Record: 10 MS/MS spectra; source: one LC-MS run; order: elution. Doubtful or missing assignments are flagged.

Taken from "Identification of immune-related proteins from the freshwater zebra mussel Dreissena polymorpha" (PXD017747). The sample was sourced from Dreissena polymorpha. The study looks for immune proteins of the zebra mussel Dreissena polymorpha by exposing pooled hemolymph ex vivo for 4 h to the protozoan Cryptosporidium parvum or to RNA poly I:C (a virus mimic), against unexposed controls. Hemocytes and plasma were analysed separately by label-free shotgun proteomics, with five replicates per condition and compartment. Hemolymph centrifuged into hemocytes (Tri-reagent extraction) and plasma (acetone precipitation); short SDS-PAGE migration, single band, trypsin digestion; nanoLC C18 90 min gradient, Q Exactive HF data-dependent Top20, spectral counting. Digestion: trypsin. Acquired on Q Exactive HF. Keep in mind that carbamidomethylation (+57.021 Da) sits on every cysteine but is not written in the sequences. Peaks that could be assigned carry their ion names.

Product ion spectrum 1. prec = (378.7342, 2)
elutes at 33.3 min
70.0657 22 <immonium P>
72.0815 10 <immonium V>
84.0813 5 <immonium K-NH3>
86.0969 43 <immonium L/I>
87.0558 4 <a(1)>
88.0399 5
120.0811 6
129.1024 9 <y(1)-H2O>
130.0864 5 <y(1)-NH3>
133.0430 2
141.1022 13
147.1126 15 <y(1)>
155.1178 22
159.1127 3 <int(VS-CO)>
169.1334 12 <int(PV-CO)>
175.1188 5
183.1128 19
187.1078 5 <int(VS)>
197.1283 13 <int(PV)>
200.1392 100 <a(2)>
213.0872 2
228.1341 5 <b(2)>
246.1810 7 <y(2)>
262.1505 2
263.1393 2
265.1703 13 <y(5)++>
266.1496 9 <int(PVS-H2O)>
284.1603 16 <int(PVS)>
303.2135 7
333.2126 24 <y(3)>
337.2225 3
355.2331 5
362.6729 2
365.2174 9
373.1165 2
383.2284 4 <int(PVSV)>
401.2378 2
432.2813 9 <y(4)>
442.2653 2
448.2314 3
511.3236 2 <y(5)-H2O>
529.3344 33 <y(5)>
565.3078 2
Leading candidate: NIPVSVK
Certainty: high
Not ruled out: none in contention

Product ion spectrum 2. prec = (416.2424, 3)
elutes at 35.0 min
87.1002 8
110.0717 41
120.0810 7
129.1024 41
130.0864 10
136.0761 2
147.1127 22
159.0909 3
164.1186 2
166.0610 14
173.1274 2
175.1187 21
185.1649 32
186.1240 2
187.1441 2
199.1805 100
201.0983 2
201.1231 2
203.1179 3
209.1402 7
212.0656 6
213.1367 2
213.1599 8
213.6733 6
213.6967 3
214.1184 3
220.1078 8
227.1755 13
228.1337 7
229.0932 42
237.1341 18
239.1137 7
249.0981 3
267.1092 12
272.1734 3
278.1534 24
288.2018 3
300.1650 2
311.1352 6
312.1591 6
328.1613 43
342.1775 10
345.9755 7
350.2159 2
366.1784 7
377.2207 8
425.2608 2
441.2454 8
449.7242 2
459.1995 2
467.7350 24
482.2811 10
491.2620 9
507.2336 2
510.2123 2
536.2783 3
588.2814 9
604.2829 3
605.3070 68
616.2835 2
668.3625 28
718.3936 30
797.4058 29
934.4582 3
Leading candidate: unknown

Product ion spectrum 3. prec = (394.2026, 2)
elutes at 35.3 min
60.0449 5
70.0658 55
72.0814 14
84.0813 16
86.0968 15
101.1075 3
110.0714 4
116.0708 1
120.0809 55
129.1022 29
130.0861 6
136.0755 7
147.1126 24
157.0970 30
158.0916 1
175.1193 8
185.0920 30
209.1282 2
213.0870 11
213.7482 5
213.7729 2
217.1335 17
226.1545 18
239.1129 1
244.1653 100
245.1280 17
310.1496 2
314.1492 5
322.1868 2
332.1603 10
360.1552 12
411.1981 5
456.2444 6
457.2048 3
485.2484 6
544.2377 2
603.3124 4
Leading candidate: no reliable match

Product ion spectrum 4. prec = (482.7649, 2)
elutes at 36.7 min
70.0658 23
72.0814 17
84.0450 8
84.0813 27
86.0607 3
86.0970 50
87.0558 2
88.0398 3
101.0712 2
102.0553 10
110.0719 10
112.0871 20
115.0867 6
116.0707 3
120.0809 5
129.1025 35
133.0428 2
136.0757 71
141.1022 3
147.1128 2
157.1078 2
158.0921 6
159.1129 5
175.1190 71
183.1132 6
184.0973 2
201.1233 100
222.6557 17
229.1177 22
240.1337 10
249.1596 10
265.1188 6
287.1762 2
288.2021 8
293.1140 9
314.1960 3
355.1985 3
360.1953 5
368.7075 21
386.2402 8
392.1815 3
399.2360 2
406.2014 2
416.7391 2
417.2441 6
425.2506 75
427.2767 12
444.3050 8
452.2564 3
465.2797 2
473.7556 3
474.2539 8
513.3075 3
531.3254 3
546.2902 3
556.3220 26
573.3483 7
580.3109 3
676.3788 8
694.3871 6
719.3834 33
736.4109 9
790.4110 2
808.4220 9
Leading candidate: no peptide assigned

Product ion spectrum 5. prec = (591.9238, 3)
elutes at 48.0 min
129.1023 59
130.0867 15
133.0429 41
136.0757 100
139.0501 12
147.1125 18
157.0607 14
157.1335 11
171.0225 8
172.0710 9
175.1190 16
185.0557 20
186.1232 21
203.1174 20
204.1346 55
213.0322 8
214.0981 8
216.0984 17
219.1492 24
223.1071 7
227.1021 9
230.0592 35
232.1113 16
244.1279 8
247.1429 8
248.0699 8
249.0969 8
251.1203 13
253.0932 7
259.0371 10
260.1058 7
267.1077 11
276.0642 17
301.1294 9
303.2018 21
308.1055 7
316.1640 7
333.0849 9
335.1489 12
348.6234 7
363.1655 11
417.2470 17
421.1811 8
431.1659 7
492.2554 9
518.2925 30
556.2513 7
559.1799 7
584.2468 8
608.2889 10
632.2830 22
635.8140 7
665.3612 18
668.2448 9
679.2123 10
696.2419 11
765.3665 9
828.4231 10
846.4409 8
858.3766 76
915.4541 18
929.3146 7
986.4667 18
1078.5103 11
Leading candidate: no confident match

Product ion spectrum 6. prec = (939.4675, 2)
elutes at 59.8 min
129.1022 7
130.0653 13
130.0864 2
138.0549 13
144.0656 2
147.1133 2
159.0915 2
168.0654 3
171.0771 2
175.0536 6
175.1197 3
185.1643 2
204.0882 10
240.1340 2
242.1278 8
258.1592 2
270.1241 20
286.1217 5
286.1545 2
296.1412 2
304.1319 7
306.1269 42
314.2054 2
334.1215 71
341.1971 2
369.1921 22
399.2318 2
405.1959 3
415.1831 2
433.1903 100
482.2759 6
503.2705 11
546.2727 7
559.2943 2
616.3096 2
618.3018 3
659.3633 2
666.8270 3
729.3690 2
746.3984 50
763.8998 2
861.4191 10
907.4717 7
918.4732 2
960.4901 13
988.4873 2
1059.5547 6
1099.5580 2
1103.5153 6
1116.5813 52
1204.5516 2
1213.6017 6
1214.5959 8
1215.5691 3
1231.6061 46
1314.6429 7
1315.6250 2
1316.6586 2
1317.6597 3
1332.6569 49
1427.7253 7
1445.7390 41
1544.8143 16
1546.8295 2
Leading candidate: not identified

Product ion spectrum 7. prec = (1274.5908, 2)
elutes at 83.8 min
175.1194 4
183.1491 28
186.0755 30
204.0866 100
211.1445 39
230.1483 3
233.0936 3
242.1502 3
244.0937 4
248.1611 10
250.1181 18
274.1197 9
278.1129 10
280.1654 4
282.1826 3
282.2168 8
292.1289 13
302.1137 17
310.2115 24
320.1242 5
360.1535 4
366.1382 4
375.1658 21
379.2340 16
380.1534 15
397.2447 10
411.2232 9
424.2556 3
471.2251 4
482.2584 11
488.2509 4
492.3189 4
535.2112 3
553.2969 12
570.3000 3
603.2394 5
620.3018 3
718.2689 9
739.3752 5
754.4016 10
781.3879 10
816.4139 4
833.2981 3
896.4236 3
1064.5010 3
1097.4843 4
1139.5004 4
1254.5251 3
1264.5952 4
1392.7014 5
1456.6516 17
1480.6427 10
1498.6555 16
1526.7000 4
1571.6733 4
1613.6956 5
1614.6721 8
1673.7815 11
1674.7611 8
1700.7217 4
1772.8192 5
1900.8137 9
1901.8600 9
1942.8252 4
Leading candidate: unassigned

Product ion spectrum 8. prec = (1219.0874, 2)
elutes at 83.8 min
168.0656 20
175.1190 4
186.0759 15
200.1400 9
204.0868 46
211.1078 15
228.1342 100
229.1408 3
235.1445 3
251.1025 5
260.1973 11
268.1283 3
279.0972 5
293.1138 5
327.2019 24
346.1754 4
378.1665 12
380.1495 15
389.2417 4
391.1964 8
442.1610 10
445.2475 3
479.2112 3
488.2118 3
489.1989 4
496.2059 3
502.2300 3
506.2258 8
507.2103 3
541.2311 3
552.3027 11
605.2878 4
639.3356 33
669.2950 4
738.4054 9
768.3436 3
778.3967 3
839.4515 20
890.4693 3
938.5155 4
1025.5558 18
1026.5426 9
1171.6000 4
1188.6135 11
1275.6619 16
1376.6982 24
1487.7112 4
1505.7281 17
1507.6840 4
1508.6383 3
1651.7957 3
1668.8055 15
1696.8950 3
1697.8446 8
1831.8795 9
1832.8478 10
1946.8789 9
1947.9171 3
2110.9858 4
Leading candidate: no reliable match

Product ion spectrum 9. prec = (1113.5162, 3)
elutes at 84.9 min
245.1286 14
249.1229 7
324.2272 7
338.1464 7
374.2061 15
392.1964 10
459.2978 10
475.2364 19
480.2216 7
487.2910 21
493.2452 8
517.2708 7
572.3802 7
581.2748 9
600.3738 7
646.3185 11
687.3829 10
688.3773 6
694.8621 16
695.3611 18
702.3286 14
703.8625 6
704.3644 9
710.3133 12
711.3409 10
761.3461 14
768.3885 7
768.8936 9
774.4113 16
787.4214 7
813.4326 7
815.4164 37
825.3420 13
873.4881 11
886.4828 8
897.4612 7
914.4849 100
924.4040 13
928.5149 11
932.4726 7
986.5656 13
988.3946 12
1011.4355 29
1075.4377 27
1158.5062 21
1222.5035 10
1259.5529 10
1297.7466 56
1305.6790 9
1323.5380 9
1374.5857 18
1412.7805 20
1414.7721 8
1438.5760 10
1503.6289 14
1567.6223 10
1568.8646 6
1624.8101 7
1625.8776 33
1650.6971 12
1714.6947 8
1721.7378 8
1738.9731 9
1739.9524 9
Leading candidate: unknown

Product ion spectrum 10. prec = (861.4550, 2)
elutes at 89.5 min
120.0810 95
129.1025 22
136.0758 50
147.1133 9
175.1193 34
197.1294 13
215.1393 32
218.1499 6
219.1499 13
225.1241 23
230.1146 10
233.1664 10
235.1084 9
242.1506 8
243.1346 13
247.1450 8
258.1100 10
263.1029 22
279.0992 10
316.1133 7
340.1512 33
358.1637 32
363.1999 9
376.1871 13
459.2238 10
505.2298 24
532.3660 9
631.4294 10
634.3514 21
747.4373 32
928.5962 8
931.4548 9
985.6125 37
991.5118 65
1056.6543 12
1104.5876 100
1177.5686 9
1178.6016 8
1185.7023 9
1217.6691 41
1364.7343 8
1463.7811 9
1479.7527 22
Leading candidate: no reliable match